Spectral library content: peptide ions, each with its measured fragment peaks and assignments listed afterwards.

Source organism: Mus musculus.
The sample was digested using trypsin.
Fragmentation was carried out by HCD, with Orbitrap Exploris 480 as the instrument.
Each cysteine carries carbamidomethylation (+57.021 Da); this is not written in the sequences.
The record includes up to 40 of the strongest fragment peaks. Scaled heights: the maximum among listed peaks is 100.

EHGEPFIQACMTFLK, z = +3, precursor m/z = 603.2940
• 120.081 = 44 (imm. F)
• 129.102 = 93 (y1-H2O)
• 130.086 = 34 (y1-NH3)
• 147.113 = 75 (y1)
• 217.134 = 33
• 245.129 = 39
• 260.197 = 35 (y2)
• 374.171 = 55 (int(EPF))
• 420.199 = 18
• 429.206 = 19
• 453.173 = 29 (b4)
• 473.240 = 62
• 521.276 = 39
• 530.771 = 100
• 549.796 = 19
• 572.309 = 40
• 595.298 = 28
• 605.280 = 21
• 636.302 = 19
• 679.282 = 17 (b6-H2O)
• 687.336 = 73
• 697.295 = 88 (b6)
• 734.410 = 39
• 735.378 = 51
• 756.357 = 20
• 799.379 = 31 (y6)
• 810.380 = 23 (b7)
• 834.440 = 46
• 839.394 = 18
• 847.517 = 38
• 848.502 = 22
• 857.404 = 24
• 861.415 = 41
• 870.423 = 52 (y7)
• 930.397 = 23
• 963.480 = 45
• 964.534 = 41
• 981.458 = 27 (y8-NH3)
• 998.481 = 34 (y8)
• 1077.619 = 22
How sure: 90%

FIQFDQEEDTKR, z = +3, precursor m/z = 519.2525
• 110.071 = 14
• 120.081 = 100 (imm. F)
• 129.102 = 13
• 147.113 = 12
• 169.061 = 19
• 169.134 = 46
• 175.119 = 19 (y1)
• 186.088 = 38
• 217.137 = 79
• 231.113 = 11
• 233.165 = 82 (a2)
• 245.132 = 20
• 248.141 = 10
• 261.160 = 9 (b2)
• 307.145 = 9
• 404.263 = 13 (y3)
• 427.228 = 36
• 444.711 = 19 (y7-NH3^2)
• 492.259 = 10
• 510.731 = 11 (y8^2)
• 511.243 = 10
• 584.267 = 23 (y9^2)
• 623.299 = 16
• 639.290 = 43 (y10-H2O^2)
• 639.788 = 52 (y10-NH3^2)
• 648.321 = 29 (y5)
• 648.795 = 11
• 664.277 = 22
• 754.340 = 19
• 756.395 = 10
• 775.308 = 11
• 777.372 = 18 (y6)
• 793.315 = 93
• 794.308 = 35
• 839.512 = 10
• 853.444 = 40
• 905.445 = 9 (y7)
• 924.354 = 51
• 1020.458 = 24 (y8)
• 1167.540 = 10 (y9)
How sure: 99%

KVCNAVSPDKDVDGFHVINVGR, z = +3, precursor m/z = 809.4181
• 110.071 = 16 (imm. H)
• 129.102 = 94
• 175.119 = 15 (y1)
• 232.141 = 16 (y2)
• 346.119 = 21 (int(CNA))
• 397.735 = 55 (y7^2)
• 445.186 = 16 (int(VCNA))
• 445.255 = 26 (y4)
• 499.781 = 77 (y9^2)
• 556.256 = 21 (b5-NH3)
• 558.338 = 77 (y5)
• 573.281 = 16 (b5)
• 606.828 = 35 (y11^2)
• 607.798 = 32 (b11^2)
• 657.415 = 65
• 672.351 = 43 (b6)
• 714.844 = 28 (b13^2)
• 728.386 = 38 (y13^2)
• 733.693 = 52 (y20^3)
• 759.382 = 37 (b7)
• 766.717 = 23 (y21^3)
• 794.465 = 68 (y7)
• 803.417 = 51 (precursor-H2O^3)
• 803.744 = 100 (precursor-NH3^3)
• 834.430 = 61 (y15^2)
• 877.947 = 91 (y16^2)
• 885.419 = 38 (b16^2)
• 927.478 = 50 (y17^2)
• 934.953 = 31 (b17^2)
• 962.999 = 28 (y18^2)
• 971.463 = 22 (b9)
• 998.555 = 63 (y9)
• 1020.021 = 36 (y19^2)
• 1100.043 = 54 (y20^2)
• 1113.581 = 55 (y10)
• 1149.574 = 22 (y21^2)
• 1212.651 = 17 (y11)
• 1214.589 = 21 (b11)
• 1327.678 = 21 (y12)
• 1428.683 = 37 (b13)
How sure: 99%

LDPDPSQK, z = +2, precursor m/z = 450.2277
• 110.071 = 4
• 127.086 = 2
• 129.103 = 4 (y1-H2O)
• 136.076 = 1
• 147.113 = 3 (y1)
• 155.081 = 6
• 157.134 = 2
• 169.134 = 7
• 175.119 = 5
• 183.113 = 6
• 185.092 = 6
• 197.129 = 4
• 201.124 = 13 (a2)
• 207.113 = 2
• 213.087 = 11
• 226.119 = 4
• 229.119 = 10 (b2)
• 242.151 = 2
• 275.171 = 2 (y2)
• 313.149 = 1 (int(PSQ))
• 331.162 = 1
• 331.208 = 9
• 336.172 = 29 (y6^2)
• 362.201 = 2 (y3)
• 391.696 = 2
• 400.207 = 100
• 441.246 = 3 (y4-H2O)
• 446.238 = 3
• 459.257 = 34 (y4)
• 469.205 = 4
• 560.279 = 2
• 574.288 = 9 (y5)
• 645.334 = 7
• 659.348 = 6
• 671.337 = 21 (y6)
• 702.353 = 36
• 733.388 = 2
• 786.367 = 3 (y7)
• 787.384 = 2
• 799.406 = 15
How sure: 99%